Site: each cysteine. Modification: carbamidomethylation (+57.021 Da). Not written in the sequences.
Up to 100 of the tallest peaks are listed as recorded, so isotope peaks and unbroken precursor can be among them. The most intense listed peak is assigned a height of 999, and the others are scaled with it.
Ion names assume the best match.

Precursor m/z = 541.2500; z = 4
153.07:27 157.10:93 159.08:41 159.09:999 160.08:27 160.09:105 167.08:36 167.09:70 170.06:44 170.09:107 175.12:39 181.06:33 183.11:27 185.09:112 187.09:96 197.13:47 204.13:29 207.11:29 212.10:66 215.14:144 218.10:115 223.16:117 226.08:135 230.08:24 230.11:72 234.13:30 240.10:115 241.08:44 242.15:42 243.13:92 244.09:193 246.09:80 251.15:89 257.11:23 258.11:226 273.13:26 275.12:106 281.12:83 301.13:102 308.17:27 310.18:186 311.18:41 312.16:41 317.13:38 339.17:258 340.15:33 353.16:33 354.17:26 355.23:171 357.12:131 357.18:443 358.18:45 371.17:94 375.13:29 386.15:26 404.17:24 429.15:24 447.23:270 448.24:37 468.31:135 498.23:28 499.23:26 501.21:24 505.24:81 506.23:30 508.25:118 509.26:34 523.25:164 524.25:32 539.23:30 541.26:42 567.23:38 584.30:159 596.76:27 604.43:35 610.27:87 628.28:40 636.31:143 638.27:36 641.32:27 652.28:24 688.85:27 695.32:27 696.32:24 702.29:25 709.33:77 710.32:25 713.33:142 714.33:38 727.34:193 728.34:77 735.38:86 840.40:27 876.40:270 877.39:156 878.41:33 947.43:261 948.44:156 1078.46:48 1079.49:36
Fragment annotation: 159.09 (immonium W), 357.18 (b3), 447.23 (y3), 876.40 (y6), 947.43 (y7), 339.17 (b3-H2O), 258.11 (b2), 727.34 (b6), 244.09 (internal-EN), 310.18 (y2), 523.25 (b5-H2O), 584.30 (y4), 948.44 (y7+i), 877.39 (y6+i), 215.14 (internal-LE-CO), 713.33 (y5), 226.08 (internal-EN-H2O), 357.12 (internal-ENM-H2O), 240.10 (b2-H2O), 218.10 (internal-NM-CO), 185.09 (internal-PS), 275.12 (internal-HH), 160.09 (immonium W+i), 301.13 (internal-HY), 371.17 (internal-PSW), 157.10 (internal-PS-CO), 243.13 (internal-LE), 246.09 (internal-NM), 728.34 (b6+i), 709.33 (b6-H2O), 230.11 (a2), 1078.46 (y8), 197.13 (internal-VP), 358.18 (b3+i), 241.08 (b2-NH3), 311.18 (y2+i), 714.33 (y5+i), 317.13 (internal-NMA), 448.24 (y3+i), 167.08 (internal-PS-H2O), 340.15 (b3-NH3), 353.16 (internal-PSW-H2O), 524.25 (b5-H2O+i), 375.13 (internal-ENM), 695.32 (y5-H2O), 596.76 (y9^2), 273.13 (internal-HY-CO), 386.15 (internal-EHH-H2O), 710.32 (b6-H2O+i), 501.21 (internal-AYEH), 652.28 (y10-H2O^2), 404.17 (internal-EHH)
Likeliest peptide: QEVPSWLENMAYEHHYK selected as M+1
Assignment confidence: 90%
Other possibilities: none found
Mods: none
Elemental formula: C98H137N25O29S
Theoretical neutral mass: 2159.9735 Da
Intensity explained: 72%
Order not fixed by the main ion series: Q1-E2, P4-W6, L7-E8, Y16-K17

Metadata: The sample analysed here came from Homo sapiens. Conditions of this sample: material: cultured cells; fraction: HILIC fraction 14. The protease used was trypsin. The data were collected using HCD fragmentation.